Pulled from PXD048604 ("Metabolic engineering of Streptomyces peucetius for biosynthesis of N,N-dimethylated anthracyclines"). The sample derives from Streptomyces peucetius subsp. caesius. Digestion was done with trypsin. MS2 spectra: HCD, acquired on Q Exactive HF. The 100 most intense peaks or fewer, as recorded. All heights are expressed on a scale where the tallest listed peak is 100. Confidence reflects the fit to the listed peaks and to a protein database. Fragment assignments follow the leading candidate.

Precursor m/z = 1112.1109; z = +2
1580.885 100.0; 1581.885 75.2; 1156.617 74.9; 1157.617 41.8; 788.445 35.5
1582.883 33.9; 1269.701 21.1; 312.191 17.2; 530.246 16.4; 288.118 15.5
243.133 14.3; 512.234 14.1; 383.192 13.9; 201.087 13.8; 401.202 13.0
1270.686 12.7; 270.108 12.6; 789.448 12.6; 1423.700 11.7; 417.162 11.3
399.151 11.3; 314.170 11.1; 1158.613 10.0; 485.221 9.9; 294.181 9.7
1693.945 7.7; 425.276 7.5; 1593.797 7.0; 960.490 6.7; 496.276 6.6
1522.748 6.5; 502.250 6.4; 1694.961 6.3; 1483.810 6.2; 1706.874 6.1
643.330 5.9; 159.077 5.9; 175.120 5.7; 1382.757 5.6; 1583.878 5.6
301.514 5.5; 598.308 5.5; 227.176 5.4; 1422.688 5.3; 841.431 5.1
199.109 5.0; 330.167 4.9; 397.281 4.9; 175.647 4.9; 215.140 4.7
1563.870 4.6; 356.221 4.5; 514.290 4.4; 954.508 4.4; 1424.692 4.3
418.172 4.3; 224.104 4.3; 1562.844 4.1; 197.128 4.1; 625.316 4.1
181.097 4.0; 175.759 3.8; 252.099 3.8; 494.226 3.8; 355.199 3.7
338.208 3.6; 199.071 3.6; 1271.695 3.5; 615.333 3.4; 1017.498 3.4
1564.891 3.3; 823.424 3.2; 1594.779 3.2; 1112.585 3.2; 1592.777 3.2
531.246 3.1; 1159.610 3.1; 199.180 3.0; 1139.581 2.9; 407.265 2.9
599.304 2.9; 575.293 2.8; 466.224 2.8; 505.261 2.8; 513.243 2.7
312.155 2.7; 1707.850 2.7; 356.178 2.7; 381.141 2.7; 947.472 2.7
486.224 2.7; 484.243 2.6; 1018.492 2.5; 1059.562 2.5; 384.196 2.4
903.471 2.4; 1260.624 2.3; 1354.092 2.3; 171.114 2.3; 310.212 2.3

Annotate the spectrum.
175.120 y1 | 505.261 y4 | 788.445 y7 | 903.471 y8 | 960.490 y9 | 1059.562 y10 | 1156.617 y11 | 1269.701 y12 | 1580.885 y15 | 288.118 b3 | 417.162 b4 | 530.246 b5 | 643.330 b6 | 841.431 b8 | 954.508 b9 | 1139.581 y11-NH3 | 1563.870 y15-NH3 | 199.071 b2-H2O | 270.108 b3-H2O | 399.151 b4-H2O | 512.234 b5-H2O | 625.316 b6-H2O | 823.424 b8-H2O | 502.250 a5 | 615.333 a6 | 159.077 int. SA | 171.114 int. GL | 181.097 int. PT-H2O | 197.128 int. PV | 199.109 int. PT | 199.180 int. LL-CO | 201.087 int. AE | 215.140 int. TL | 227.176 int. LL | 243.133 int. EL | 294.181 int. LPT-H2O | 310.212 int. LPV | 312.191 int. LPT | 314.170 int. AEL | 401.202 int. SAEL | 425.276 int. LLPT | 531.246 b5 iso1 | 789.448 y7 iso1 | 1157.617 y11 iso1 | 1158.613 y11 iso2 | 1159.610 y11 iso3 | 1581.885 y15 iso1 | 1582.883 y15 iso2 | 1583.878 y15 iso3

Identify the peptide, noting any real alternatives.
1. ESAELLPTLLPVGDGLLC[+57.0215]AVR	0.99

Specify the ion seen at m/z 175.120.
It is y1 at m/z 175.120: the last residue (R), charge 1+.

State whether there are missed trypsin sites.
No missed cleavages.